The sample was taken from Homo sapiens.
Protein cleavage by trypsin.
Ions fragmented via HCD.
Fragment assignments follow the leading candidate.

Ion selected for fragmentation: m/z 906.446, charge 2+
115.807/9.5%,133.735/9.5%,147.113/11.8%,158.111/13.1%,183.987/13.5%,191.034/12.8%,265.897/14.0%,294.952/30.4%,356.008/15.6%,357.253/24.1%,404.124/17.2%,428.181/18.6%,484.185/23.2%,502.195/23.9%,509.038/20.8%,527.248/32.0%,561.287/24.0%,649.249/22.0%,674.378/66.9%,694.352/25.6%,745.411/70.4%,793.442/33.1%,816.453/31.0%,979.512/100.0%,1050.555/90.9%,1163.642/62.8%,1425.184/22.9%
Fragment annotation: y1 at 147.113, y5 at 561.287, y6 at 674.378, y7 at 745.411, y8 at 816.453, y9 at 979.512, y10 at 1050.555, y11 at 1163.642, b6 at 649.249, b5-H2O at 502.195
Call: DMTTAEIAYAAIGEIDK
Estimated confidence: 99%
Formula: C78H126N18O29S
Precursor neutral mass: 1810.877 Da